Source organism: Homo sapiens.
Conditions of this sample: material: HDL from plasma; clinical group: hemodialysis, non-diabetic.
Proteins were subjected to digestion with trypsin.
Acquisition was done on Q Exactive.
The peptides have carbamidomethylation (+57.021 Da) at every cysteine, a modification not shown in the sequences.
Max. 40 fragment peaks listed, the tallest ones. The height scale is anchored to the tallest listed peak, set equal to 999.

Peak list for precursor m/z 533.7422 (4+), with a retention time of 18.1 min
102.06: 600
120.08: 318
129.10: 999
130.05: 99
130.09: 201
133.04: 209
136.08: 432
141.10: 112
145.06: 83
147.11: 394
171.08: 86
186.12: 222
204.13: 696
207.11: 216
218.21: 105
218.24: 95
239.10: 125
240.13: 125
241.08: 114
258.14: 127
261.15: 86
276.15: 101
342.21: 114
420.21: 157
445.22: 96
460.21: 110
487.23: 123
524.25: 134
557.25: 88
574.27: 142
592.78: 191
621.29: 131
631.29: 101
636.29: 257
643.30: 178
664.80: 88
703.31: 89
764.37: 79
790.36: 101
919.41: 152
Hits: not identified
Precursor neutral mass: 2130.940 Da